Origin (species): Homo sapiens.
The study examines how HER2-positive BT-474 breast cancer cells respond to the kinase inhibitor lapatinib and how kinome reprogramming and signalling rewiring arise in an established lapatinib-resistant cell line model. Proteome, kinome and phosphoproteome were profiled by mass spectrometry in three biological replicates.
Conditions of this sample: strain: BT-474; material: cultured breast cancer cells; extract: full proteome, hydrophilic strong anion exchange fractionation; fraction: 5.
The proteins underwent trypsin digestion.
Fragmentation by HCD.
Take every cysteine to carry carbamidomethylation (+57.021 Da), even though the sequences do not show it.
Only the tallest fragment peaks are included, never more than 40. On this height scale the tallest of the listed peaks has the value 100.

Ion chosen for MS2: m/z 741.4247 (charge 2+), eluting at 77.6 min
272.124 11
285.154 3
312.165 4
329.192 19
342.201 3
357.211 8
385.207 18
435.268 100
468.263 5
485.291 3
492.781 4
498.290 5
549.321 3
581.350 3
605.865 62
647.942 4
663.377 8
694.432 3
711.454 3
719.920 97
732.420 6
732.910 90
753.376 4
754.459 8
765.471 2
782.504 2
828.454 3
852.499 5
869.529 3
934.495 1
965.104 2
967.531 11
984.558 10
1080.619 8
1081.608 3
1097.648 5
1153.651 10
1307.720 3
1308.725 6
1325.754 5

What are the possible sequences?
  [+43.0058]-IDILDSALLRPGR [almost certain]

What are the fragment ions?
- 329.192: y3
- 485.291: y4
- 711.454: y6
- 782.504: y7
- 869.529: y8
- 435.268: y8++
- 984.558: y9
- 492.781: y9++
- 1097.648: y10
- 549.321: y10++
- 605.865: y11++
- 1325.754: y12
- 663.377: y12++
- 272.124: b2
- 385.207: b3
- 498.290: b4
- 1153.651: b10
- 1307.720: b12
- 312.165: y3-NH3
- 468.263: y4-NH3
- 581.350: y5-NH3
- 694.432: y6-NH3
- 765.471: y7-NH3
- 852.499: y8-NH3
- 967.531: y9-NH3
- 1080.619: y10-NH3
- 1308.725: y12-NH3
- 753.376: b7-H2O
- 357.211: a3
- 732.420: precursor-H2O++
- 732.910: precursor-NH3++
- 342.201: internal DIL

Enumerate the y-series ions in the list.
y3, y4, y6, y7, y8, y9, y10, y11 and y12.